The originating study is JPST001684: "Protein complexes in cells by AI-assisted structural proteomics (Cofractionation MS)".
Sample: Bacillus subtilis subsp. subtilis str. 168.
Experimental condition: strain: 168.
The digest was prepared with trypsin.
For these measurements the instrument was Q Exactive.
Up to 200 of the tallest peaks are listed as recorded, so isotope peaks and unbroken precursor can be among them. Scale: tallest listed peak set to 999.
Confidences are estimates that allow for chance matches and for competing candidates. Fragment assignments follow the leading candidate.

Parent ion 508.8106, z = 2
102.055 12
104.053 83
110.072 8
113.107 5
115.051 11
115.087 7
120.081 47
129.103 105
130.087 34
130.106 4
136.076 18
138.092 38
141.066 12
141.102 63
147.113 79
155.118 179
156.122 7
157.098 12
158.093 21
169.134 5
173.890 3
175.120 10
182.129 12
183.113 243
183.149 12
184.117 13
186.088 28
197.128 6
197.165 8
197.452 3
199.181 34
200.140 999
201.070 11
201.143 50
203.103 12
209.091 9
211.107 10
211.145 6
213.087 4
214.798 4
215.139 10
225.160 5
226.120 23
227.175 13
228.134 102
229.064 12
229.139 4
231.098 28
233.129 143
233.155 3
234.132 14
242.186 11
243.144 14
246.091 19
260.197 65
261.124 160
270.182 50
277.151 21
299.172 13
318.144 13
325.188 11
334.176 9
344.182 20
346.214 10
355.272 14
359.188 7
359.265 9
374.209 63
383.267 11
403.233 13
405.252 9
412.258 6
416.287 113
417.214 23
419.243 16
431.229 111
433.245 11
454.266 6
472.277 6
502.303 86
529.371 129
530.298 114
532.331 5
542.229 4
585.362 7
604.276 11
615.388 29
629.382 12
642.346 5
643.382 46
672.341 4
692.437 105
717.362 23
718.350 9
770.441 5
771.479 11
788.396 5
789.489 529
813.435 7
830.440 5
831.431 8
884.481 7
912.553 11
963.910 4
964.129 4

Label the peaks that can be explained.
147.113 [y1], 260.197 [y2], 359.265 [y3], 416.287 [y4], 529.371 [y5], 692.437 [y6], 789.489 [y7], 228.134 [b2], 325.188 [b3], 129.103 [y1-18], 130.087 [y1-17], 242.186 [y2-18], 211.107 [b2-17], 200.140 [a2], 157.098 [int. GV], 183.149 [int. LP-28], 211.145 [int. LP], 233.129 [int. PY-28], 261.124 [int. PY], 270.182 [int. IGV], 334.176 [int. YIG], 374.209 [int. LPY], 383.267 [int. IGVL], 431.229 [int. PYIG], 433.245 [int. YIGV], 530.298 [int. PYIGV], 643.382 [int. PYIGVL], 136.076 [immonium Y], 130.106 [y1-18+i], 201.143 [a2+i], 229.139 [b2+i], 234.132 [int. PY-28+i]

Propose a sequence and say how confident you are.
NLPYIGVLK
How sure: 0.99